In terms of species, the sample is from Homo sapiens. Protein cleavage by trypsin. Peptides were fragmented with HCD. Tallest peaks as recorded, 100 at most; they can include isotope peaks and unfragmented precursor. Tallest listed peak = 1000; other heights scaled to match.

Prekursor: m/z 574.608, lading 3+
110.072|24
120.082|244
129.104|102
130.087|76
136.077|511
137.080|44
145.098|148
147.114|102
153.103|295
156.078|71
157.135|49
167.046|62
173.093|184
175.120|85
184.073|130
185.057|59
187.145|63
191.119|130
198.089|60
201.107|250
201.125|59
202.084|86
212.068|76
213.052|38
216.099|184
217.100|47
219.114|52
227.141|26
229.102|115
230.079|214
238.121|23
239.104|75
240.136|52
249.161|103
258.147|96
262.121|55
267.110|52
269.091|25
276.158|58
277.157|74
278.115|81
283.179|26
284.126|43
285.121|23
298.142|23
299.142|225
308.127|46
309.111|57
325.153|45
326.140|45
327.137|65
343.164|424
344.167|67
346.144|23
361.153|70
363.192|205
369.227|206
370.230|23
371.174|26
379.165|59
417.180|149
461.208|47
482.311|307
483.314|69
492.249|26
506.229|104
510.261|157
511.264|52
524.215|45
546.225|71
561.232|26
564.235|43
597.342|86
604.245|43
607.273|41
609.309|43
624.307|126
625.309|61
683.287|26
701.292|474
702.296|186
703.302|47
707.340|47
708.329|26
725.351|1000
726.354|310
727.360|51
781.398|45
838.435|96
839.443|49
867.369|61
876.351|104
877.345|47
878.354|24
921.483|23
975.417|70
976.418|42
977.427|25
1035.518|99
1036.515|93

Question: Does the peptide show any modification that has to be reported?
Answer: No, none.

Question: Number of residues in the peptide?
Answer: It contains 14 residues.

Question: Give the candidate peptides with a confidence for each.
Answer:
#1 NDLYYNTITNFSEK (almost certain, 99%)

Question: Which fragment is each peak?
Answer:
* 120.082 = immonium F
* 129.104 = y1-H2O
* 130.087 = y1-NH3
* 136.077 = immonium Y
* 137.080 = immonium Y iso1
* 147.114 = y1
* 173.093 = y3-H2O++
* 198.089 = internal-NT-H2O
* 202.084 = a2
* 212.068 = b2-H2O
* 213.052 = b2-NH3
* 216.099 = internal-NT
* 230.079 = b2
* 249.161 = internal-LY-CO
* 258.147 = y2-H2O
* 262.121 = internal-NF
* 276.158 = y2
* 277.157 = internal-LY
* 278.115 = internal-YN
* 299.142 = internal-YY-CO
* 325.153 = b3-H2O
* 326.140 = b3-NH3
* 327.137 = internal-YY
* 343.164 = b3
* 344.167 = b3 iso1
* 361.153 = internal-YNT-H2O
* 363.192 = y3
* 379.165 = internal-YNT
* 492.249 = y4-H2O
* 506.229 = b4
* 510.261 = y4
* 511.264 = y4 iso1
* 607.273 = y5-NH3
* 624.307 = y5
* 625.309 = y5 iso1
* 707.340 = y6-H2O
* 708.329 = y6-NH3
* 725.351 = y6
* 726.354 = y6 iso1
* 727.360 = y6 iso2
* 838.435 = y7
* 839.443 = y7 iso1
* 921.483 = y8-H2O
* 1035.518 = y9-H2O
* 1036.515 = y9-H2O iso1

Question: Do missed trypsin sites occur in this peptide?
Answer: Zero missed sites.

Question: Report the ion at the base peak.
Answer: The m/z 725.351 peak is y6, meaning the last 6 residues (TNFSEK), charge 1+.

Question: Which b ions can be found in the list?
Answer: b2, b3 and b4.